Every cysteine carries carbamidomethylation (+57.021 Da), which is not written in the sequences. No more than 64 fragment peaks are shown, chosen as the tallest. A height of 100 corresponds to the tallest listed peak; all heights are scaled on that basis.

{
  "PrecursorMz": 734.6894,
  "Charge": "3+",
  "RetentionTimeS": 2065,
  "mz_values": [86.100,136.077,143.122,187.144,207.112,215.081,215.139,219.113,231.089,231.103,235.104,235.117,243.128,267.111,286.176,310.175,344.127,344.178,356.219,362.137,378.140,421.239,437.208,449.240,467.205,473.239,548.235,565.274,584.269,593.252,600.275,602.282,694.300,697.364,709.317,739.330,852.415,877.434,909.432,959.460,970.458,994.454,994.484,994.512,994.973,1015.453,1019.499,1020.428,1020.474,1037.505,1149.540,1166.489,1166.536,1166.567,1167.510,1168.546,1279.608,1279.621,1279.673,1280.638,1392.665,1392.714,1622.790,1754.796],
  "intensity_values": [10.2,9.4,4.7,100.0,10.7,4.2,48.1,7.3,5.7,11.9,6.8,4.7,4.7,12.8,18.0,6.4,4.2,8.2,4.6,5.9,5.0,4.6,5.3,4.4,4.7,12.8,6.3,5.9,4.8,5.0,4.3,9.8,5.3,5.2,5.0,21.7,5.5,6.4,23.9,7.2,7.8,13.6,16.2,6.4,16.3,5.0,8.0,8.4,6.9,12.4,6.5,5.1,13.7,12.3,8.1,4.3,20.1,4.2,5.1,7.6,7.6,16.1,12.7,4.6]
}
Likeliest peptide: TLAYMTELIEQGIHEYYK (toss-up, 60%) / TLAYMTEIIEQGIHEYYK (long shot, 35%)
Interpreted peaks under the best match:
- y2 +YK, 310.18
- y3 +Y, 473.24
- y4 +E, 602.28
- y5 +H, 739.33
- y6 +I, 852.42
- y7 +G, 909.43
- y8 +Q, 1037.51
- y9 +E, 1166.54
- y10 +I, 1279.62
- y11 +L, 1392.71
- y13 +TE, 1622.79
- y14^2 +M, 877.43
- y16^2 +AY, 994.48
- b2 +TL, 215.14
- b3 +A, 286.18
- b4 +Y, 449.24
- y4-H2O, 584.27
- y8-H2O, 1019.50
- y8-NH3, 1020.47
- y9-NH3, 1149.54
- a2, 187.14
- internal MTE-H2O, 344.13
- internal ELI, 356.22
- internal MTE, 362.14
- immonium Y, 136.08

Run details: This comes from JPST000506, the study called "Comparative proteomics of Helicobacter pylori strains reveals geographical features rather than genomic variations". Conditions of this sample: organism: Helicobacter pylori. The proteins had been digested by trypsin.